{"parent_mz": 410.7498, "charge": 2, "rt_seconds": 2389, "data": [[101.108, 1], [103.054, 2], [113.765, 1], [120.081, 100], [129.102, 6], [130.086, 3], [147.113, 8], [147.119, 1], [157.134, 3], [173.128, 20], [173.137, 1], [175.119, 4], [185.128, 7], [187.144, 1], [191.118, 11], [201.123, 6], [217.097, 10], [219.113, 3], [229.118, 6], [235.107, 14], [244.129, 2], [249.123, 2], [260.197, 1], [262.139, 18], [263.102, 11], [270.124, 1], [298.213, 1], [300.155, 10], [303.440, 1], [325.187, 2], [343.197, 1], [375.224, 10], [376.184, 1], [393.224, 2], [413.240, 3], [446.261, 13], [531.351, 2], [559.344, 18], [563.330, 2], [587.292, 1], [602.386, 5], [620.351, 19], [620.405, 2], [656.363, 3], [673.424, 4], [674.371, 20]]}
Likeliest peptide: FAAASLLK
Est. probability: 0.85
Alternative assignments: other - 0.15
Formula: C39H65N9O10
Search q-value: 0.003
Taxon: Mycobacterium tuberculosis
Cleavage: one end was not made by the enzyme
Order not fixed by the main ion series: A4-L6
Matched peaks: y1 at 147.11, y2 at 260.20, y5 at 531.35, y6 at 602.39, y7 at 673.42, b2 at 219.11, y1-H2O at 129.10, y1-NH3 at 130.09, a2 at 191.12, internal-AASL at 343.20, immonium K at 101.11, immonium F at 120.08

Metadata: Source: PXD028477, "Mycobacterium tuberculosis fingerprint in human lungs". Species listed for the study: Homo sapiens and Mycobacterium tuberculosis H37Rv. Conditions of this sample: material: exhaled breath condensate; extract: total protein, trypsin digest. Protease for the digest: trypsin. Instrument = Q Exactive HF-X.